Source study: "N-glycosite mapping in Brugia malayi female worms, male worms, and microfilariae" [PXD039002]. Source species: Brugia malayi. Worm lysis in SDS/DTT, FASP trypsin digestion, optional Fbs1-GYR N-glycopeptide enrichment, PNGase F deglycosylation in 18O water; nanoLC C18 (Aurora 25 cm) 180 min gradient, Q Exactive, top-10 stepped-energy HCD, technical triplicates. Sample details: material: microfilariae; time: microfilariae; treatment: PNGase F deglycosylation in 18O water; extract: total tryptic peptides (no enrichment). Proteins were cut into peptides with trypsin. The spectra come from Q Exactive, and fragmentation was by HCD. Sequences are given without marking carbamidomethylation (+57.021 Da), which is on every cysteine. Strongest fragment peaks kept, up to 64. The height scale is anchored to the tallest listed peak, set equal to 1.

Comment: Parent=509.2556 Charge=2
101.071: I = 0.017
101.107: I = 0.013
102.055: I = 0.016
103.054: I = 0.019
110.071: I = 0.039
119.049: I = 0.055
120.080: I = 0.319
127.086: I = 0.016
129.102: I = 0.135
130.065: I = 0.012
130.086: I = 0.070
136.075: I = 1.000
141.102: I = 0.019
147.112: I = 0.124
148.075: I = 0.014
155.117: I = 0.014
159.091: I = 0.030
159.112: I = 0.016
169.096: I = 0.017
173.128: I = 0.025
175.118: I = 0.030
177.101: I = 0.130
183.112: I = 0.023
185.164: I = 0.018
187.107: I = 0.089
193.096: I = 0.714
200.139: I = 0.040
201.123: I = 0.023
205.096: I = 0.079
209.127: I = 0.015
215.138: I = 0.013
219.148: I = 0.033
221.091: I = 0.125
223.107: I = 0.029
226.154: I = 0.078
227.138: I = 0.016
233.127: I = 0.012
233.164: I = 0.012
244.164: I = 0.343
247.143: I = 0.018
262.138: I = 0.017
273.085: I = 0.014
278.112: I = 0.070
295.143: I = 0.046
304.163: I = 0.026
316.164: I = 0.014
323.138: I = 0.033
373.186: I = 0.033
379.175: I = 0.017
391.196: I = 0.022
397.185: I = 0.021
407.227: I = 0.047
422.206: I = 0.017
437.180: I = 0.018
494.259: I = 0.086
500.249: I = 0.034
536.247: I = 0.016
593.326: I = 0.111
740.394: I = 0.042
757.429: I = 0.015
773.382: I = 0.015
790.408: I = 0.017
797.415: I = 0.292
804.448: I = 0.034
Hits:
1) GYGFVSYPK [99%]
Mods: none; Theoretical neutral mass: 1016.4967 Da; Precursor error: -0.1 ppm; Bond coverage: 7 of 8; Precursor neutral mass: 1016.497 Da
Marked peaks: 136.08: Y immonium, 193.10: a2, 244.16: y2, 120.08: F immonium, 797.42: y7, 129.10: y1-H2O, 177.10: int. GF-CO, 221.09: b2, 147.11: y1, 593.33: y5, 187.11: int. VS, 494.26: y4, 205.10: int. GF, 226.15: y2-H2O, 130.09: y1-NH3, 278.11: b3, 407.23: y3, 740.39: y6, 500.25: p-H2O++, 219.15: int. FV-CO, 304.16: int. GFV, 391.20: int. GFVS, 247.14: int. FV, 169.10: int. VS-H2O, 159.11: int. VS-CO, 227.14: y2-NH3, 101.11: K immonium